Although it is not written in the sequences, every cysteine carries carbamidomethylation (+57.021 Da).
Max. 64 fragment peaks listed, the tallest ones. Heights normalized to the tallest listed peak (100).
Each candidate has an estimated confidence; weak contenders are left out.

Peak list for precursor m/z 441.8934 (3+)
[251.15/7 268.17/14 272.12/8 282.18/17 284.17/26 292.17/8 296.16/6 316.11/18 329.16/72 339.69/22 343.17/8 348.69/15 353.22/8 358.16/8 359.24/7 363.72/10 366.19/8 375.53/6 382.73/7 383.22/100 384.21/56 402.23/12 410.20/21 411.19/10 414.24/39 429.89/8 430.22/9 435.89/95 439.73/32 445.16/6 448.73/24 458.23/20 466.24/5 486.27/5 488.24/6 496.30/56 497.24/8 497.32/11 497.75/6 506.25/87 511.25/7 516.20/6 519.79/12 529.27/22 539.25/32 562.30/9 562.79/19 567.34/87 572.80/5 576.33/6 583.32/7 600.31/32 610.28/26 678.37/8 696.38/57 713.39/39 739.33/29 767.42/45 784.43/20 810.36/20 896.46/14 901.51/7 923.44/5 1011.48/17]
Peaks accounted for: 251.15 is internal LH; 272.12 is internal AEA; 284.17 is y5++; 296.16 is b3-NH3+; 316.11 is internal DEA; 339.69 is y6-H2O++; 348.69 is y6++; 358.16 is internal IDE; 366.19 is y3-NH3+; 375.53 is y10+++; 383.22 is y3+; 384.21 is y7++; 410.20 is b4-H2O+; 411.19 is b4-NH3+; 435.89 is p-H2O+++; 439.73 is y8-H2O++; 445.16 is internal DEAE; 448.73 is y8++; 496.30 is y4+; 497.24 is y9-H2O++; 506.25 is y9++; 539.25 is b5-H2O+; 562.79 is y10++; 567.34 is y5+; 610.28 is b6-H2O+; 678.37 is y6-H2O+; 696.38 is y6+; 739.33 is b7-H2O+; 767.42 is y7+; 810.36 is b8-H2O+; 896.46 is y8+; 1011.48 is y9+
Sequence: QAIDEAEALHAR (confident, 99%)
Modifications: none; Theoretical neutral mass: 1322.6579 Da; Matched intensity: 68%; Bond coverage: 8 of 11; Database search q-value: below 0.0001; Protein match: Non-ribosomal peptide synthase MxcG (MXAN_3643, Q1D693); Position in protein: 62-73; Taxon: Myxococcus xanthus; Measured neutral mass: 1322.658 Da; Residues the ladder does not order: Q1-A2, H10-R12

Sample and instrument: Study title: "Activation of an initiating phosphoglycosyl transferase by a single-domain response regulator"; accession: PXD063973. The sample material stems from Myxococcus xanthus DK 1622. Conditions of this sample: strain: DK1622 background; material: cells. The protein sample was treated with trypsin for digestion. Instrument = Orbitrap Exploris 480; fragmentation = HCD.